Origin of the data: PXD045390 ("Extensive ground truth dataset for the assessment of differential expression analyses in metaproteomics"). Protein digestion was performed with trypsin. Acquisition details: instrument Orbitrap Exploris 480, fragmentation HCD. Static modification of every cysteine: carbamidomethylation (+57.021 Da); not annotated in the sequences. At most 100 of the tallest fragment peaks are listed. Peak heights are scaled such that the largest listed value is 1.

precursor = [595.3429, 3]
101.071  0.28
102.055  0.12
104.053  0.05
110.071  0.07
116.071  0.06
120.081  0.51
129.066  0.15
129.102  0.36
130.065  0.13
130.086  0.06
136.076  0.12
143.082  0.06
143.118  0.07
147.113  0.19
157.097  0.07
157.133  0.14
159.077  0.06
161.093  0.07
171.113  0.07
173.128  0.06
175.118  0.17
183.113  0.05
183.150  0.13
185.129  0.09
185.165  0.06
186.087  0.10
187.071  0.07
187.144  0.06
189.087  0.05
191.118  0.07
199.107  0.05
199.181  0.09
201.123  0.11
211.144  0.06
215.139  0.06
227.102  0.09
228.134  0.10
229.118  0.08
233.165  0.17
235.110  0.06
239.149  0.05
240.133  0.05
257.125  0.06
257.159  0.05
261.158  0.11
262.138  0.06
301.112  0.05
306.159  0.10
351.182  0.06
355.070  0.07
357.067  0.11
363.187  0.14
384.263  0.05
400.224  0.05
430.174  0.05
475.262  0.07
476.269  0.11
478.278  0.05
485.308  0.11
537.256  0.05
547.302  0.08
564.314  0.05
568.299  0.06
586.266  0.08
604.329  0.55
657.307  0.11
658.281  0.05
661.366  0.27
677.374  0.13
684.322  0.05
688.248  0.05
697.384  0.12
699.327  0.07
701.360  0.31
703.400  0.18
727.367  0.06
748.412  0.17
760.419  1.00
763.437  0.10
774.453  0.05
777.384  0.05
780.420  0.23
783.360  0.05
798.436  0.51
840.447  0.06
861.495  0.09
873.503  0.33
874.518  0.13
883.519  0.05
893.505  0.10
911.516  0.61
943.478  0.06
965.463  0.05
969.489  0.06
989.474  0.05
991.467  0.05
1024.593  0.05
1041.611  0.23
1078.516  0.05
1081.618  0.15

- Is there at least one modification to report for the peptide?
  No modifications to list.

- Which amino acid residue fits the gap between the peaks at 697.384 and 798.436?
  The two peaks differ by 101.052; this matches threonine (T), residue mass 101.048.

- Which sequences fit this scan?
  KGVSLPDTLLGVGALTDK
Reliability: 99%

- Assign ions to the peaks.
  * 147.113 = y1
* 262.138 = y2
* 363.187 = y3
* 476.269 = y4
* 547.302 = y5
* 604.329 = y6
* 703.400 = y7
* 760.419 = y8
* 873.503 = y9
* 485.308 = b5
* 697.384 = b7
* 798.436 = b8
* 911.516 = b9
* 1024.593 = b10
* 1081.618 = b11
* 129.102 = y1-H2O
* 130.086 = y1-NH3
* 780.420 = b8-H2O
* 893.505 = b9-H2O
* 883.519 = a9
* 228.134 = internal-VGA
Probable co-eluting peptide: ALEDIGQLELPETAAGR/3 at m/z 594.98, with y1 175.118, b2 185.129, y5 475.262, y7 701.360, b8 840.447, y9 943.478, b9 969.489